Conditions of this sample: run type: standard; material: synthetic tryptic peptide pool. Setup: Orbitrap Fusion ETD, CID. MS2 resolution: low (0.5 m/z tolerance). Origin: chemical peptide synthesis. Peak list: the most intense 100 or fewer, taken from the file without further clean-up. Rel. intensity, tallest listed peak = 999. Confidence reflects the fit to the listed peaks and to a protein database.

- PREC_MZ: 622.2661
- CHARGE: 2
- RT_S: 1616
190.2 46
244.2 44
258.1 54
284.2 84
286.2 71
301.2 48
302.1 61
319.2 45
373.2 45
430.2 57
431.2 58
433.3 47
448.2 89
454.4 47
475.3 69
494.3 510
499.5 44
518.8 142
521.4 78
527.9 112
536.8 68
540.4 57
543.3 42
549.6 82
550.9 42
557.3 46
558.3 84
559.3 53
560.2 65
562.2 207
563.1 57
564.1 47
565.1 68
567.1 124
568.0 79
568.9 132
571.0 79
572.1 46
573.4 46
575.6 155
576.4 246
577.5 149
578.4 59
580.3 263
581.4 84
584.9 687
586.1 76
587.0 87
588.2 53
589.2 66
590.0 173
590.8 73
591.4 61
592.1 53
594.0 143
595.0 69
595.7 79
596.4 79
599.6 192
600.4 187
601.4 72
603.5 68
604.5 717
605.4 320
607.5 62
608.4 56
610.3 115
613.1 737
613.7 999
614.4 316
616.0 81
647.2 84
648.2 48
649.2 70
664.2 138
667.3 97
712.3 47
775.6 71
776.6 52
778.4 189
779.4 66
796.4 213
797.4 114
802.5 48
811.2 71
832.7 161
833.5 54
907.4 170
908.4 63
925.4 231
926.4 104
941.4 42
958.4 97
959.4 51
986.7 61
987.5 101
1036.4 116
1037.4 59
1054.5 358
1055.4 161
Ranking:
1) ERFFSEEENG (confidence 0.99)
Mods: none | Monoisotopic mass: 1242.5153 Da | Matched intensity: 41% | Backbone bonds with an ion: 8 of 9 | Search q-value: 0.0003 | Observed mass: 1242.518 Da | Specificity: one end was not made by the enzyme | Order not shown by the fragments: E1-R2
Explained peaks: 190.2 -> y2, 258.1 -> a2, 286.2 -> b2, 302.1 -> y3-NH3, 319.2 -> y3, 430.2 -> y4-H2O, 431.2 -> y4-NH3, 433.3 -> b3, 448.2 -> y4, 527.9 -> b8++, 560.2 -> y5-NH3, 562.2 -> b4-H2O, 563.1 -> b4-H2O iso1, 580.3 -> b4, 581.4 -> b4 iso1, 584.9 -> b9++, 613.7 -> p-H2O++, 647.2 -> y6-NH3, 649.2 -> b5-H2O, 664.2 -> y6, 667.3 -> b5, 778.4 -> b6-H2O, 796.4 -> b6, 797.4 -> b6 iso1, 811.2 -> y7, 907.4 -> b7-H2O, 925.4 -> b7, 926.4 -> b7 iso1, 941.4 -> y8-NH3, 958.4 -> y8, 959.4 -> y8 iso1, 1036.4 -> b8-H2O, 1054.5 -> b8, 1055.4 -> b8 iso1